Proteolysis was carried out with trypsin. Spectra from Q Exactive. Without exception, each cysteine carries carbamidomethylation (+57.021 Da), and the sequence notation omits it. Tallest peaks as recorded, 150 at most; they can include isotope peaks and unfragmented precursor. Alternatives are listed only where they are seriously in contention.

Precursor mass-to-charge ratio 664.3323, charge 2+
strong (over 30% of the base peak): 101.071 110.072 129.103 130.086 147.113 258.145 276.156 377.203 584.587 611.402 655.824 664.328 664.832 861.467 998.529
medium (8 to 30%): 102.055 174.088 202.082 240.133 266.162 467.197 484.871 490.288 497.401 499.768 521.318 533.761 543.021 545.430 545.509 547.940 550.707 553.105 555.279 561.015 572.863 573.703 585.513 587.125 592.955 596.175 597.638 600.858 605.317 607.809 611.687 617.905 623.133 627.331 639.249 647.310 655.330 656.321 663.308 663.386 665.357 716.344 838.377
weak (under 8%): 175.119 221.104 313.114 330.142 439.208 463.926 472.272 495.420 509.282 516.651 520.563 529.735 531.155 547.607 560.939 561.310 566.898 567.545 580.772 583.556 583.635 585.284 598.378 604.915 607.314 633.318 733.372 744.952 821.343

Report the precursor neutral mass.
1326.650 Da = 2 × (m/z − 1.00728).

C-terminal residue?
That is lysine (K).

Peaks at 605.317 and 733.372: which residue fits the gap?
The two peaks differ by 128.055; this matches glutamine (Q), residue mass 128.059.

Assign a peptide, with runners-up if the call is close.
  NSQHKQDLTEK	99%

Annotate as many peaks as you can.
m/z 147.113: y1
m/z 276.156: y2
m/z 377.203: y3
m/z 490.288: y4
m/z 605.317: y5
m/z 733.372: y6
m/z 861.467: y7
m/z 998.529: y8
m/z 499.768: y8^2
m/z 607.314: y10^2
m/z 202.082: b2
m/z 330.142: b3
m/z 467.197: b4
m/z 838.377: b7
m/z 129.103: y1-18
m/z 130.086: y1-17
m/z 258.145: y2-18
m/z 472.272: y4-18
m/z 716.344: y6-17
m/z 555.279: y9-17^2
m/z 313.114: b3-17
m/z 174.088: a2
m/z 439.208: a4
m/z 655.330: precursor-18^2
m/z 655.824: precursor-17^2
m/z 266.162: int HK
m/z 101.071: imm(Q)
m/z 102.055: imm(E)
m/z 110.072: imm(H)
m/z 656.321: precursor-17^2 13C